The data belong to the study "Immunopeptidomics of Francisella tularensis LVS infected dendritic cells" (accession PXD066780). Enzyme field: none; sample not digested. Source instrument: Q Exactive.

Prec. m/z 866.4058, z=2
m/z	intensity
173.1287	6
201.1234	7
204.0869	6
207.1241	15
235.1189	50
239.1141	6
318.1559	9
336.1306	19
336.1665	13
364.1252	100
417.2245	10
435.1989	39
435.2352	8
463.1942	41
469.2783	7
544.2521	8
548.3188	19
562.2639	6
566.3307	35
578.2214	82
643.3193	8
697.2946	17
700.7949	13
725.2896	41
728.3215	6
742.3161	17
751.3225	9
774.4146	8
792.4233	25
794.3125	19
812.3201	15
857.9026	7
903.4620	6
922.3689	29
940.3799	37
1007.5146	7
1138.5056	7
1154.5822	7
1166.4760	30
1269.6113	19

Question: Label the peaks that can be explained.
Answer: 469.2783 -> y4, 566.3307 -> y5, 792.4233 -> y7, 1007.5146 -> y9, 1154.5822 -> y10, 1269.6113 -> y11, 364.1252 -> b3, 463.1942 -> b4, 578.2214 -> b5, 725.2896 -> b6, 812.3201 -> b7, 940.3799 -> b8, 1166.4760 -> b10, 700.7949 -> b12^2, 751.3225 -> b13^2, 548.3188 -> y5-18, 774.4146 -> y7-18, 903.4620 -> y8-17, 794.3125 -> b7-18, 922.3689 -> b8-18, 742.3161 -> b13-18^2, 336.1306 -> a3, 435.1989 -> a4, 697.2946 -> a6, 173.1287 -> internal TV-28, 201.1234 -> internal TV, 207.1241 -> internal PH-28, 235.1189 -> internal PH, 239.1141 -> internal HT, 318.1559 -> internal PHT-18, 336.1665 -> internal PHT, 435.2352 -> internal PHTV, 562.2639 -> internal PEPHT

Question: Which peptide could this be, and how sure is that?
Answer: (-17.03)-QDHVDFSQPEPHTVL
How sure: 99%

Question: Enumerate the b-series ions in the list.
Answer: b3, b4, b5, b6, b7, b8, b10, b12 and b13.

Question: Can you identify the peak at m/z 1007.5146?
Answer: m/z 1007.5146 is due to y9, that is, the last 9 residues (SQPEPHTVL), charge 1+.

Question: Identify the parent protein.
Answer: Semaphorin-7A (Sema7a, Q9QUR8, Mus musculus), residues 61 to 75.